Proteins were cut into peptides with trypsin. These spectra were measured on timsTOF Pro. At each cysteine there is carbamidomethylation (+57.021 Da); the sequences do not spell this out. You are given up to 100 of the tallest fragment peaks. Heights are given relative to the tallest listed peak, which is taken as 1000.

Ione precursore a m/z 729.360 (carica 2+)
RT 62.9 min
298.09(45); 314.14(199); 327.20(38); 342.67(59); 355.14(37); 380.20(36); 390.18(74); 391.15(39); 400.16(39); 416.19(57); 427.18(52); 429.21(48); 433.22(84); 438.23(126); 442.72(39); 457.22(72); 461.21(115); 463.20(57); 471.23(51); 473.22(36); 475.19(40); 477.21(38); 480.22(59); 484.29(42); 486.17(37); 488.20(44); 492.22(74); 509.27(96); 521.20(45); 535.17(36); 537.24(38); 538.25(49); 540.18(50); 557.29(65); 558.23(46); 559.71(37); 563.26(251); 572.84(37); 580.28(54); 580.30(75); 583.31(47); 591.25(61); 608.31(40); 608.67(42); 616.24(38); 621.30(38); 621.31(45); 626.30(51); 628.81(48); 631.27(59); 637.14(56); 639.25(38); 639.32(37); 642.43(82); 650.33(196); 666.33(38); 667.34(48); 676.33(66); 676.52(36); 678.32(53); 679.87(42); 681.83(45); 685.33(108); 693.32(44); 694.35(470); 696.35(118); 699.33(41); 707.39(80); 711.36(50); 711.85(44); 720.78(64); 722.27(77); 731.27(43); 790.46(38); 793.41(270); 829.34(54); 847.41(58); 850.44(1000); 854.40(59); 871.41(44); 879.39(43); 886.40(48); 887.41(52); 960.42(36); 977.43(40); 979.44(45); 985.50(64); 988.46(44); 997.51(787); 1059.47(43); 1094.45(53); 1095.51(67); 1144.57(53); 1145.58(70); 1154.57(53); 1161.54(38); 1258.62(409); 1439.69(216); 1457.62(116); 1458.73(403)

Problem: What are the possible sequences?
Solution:
1) AQNFFGVNAASGFK | 99%

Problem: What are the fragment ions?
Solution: 314.14 = b3, 390.18 = internal QNF, 433.22 = a4, 438.23 = y4, 461.21 = b4, 509.27 = y5, 537.24 = internal QNFF, 580.30 = y6, 591.25 = b5-NH3, 621.30 = y12-NH3(2+), 676.33 = y7-H2O, 685.33 = y13-NH3(2+), 694.35 = y7, 793.41 = y8, 850.44 = y9, 997.51 = y10, 1144.57 = y11, 1145.58 = y11+i, 1258.62 = y12

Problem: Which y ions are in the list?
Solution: y4, y5, y6, y7, y8, y9, y10, y11 and y12.

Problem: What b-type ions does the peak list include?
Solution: b3 and b4.

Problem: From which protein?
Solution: Serotransferrin (meltf, A0A6P6PJ42, Carassius auratus), residues 638 to 651 (other genes whose proteins hold it: 9).